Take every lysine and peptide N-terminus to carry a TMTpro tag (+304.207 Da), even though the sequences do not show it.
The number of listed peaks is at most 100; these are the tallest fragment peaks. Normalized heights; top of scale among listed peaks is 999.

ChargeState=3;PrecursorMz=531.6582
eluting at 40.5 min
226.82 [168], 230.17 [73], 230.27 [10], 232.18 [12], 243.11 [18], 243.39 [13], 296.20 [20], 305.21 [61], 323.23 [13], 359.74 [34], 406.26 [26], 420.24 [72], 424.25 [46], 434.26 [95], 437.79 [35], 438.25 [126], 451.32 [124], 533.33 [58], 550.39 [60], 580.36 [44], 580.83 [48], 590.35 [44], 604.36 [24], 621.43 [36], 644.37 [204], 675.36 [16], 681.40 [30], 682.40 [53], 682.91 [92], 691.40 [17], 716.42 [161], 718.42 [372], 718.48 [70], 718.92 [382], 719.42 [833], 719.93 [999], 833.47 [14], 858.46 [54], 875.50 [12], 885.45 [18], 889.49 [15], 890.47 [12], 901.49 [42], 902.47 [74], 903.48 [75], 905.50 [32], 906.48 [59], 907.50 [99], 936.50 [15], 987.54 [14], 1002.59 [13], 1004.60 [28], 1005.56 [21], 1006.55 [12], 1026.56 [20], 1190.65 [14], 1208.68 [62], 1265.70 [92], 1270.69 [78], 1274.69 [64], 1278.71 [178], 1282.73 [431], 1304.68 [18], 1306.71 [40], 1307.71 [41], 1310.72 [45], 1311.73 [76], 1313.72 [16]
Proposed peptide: EVGERPAVK, probability 90%
Modified residues: only the fixed ones | Elemental formula: C58[13C]14H123N15[15N]4O20 | Mass error: -1.0 ppm | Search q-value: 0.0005 | Residues whose order the peaks leave open: none
Peak annotations:
451.32 → y1+
550.39 → y2+
621.43 → y3+
718.48 → y4+
359.74 → y4++
437.79 → y5++
580.36 → y8++
434.26 → b1+
533.33 → b2+
590.35 → b3+
875.50 → b5+
438.25 → b5++
858.46 → b5-NH3+
1026.56 → b7-NH3+
406.26 → a1+
305.21 → whole tag

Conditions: Digest: trypsin. Run on Orbitrap Fusion Lumos.